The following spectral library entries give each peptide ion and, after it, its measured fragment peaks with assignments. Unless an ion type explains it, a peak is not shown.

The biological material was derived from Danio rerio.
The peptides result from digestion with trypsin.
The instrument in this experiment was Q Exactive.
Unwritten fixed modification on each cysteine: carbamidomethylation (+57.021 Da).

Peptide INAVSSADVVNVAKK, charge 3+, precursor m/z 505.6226
129.102 100 y1-H2O
130.086 51 y1-NH3
147.113 62 y1
200.139 27 a2
211.108 22 b2-NH3
228.134 47 b2
240.133 14 internal AVS-H2O
258.144 13 internal AVS
275.208 14 y2
285.155 32 internal NAV
299.172 22 b3
346.244 16 y3
445.312 15 y4
559.354 24 y5
658.430 38 y6
757.492 26 y7
872.522 39 y8
943.554 24 y9
1030.591 24 y10
1117.619 62 y11
Reliability: confident, 99%

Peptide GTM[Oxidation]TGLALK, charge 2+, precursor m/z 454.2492
74.061 12 Imm-T
84.081 16 Imm-K-NH3
86.097 100 Imm-L/I
129.102 35 y1-H2O
130.086 16 y1-NH3
131.081 28 a2
141.066 6 b2-H2O
147.112 37 y1
157.134 3 internal LA-CO
159.076 23 b2
185.128 3 internal LA
242.150 4 internal GLA
249.090 5 internal TM[Oxidation]
260.197 14 y2
272.160 5 internal TGL
288.100 7 b3-H2O
292.691 5 y6-H2O 2+
331.233 12 y3
366.209 6 y7-H2O 2+
416.733 3 y8-H2O 2+
444.315 5 y4
445.244 7 precursor-H2O 2+
501.339 20 y5
584.374 4 y6-H2O
602.386 21 y6
630.286 3 b7-H2O
685.425 9 y7-CH4SO
749.423 9 y7
Reliability: confident, 99%